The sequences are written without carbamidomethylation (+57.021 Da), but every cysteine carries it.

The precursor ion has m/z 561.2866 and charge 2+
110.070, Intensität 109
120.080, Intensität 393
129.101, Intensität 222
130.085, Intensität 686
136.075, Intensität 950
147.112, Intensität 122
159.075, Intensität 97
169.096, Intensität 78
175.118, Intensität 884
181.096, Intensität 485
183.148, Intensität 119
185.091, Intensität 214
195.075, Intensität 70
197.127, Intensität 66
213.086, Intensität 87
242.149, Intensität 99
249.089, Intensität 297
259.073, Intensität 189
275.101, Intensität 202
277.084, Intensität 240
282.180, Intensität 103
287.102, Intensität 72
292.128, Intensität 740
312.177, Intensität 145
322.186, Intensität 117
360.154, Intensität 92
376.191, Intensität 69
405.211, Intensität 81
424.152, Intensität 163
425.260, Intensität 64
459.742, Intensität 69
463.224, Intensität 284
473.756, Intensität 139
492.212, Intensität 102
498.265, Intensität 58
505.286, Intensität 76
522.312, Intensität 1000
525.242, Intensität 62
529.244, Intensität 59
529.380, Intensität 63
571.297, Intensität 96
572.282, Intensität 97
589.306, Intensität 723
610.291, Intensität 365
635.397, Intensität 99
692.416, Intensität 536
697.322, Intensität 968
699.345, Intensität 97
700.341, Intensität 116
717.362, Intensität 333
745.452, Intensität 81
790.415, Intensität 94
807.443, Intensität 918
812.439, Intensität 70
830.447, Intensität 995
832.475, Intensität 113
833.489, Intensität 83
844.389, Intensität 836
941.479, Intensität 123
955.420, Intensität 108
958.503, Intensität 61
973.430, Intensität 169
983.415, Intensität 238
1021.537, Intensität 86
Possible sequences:
- YQIQPVW[Dioxidation]R	0.85
PTMs: dioxidation on W7
Monoisotopic mass: 1120.5665 Da
Matched intensity: 33%
Bond coverage: 5 of 7
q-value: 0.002
Protein: Histidine--tRNA ligase (hisS, A5F9R5)
Measured neutral mass: 1120.559 Da
Order not fixed by the main ion series: P5-W7
Ions assigned:
136.075	imm(Y)
175.118	y1+
275.101	b2-NH3+
292.128	b2+
405.211	b3+
571.297	y4-H2O+
572.282	y4-NH3+
589.306	y4+
700.341	y5-NH3+
717.362	y5+
830.447	y6+
941.479	y7-NH3+
958.503	y7+

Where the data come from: The analysed material came from Flavobacterium johnsoniae UW101. Recorded for this sample: strain: UW101; material: soluble fraction; extract: SDS-PAGE gel bands, trypsin digest. The digest was prepared with trypsin. Tandem mass spectra were obtained on Orbitrap Fusion Lumos.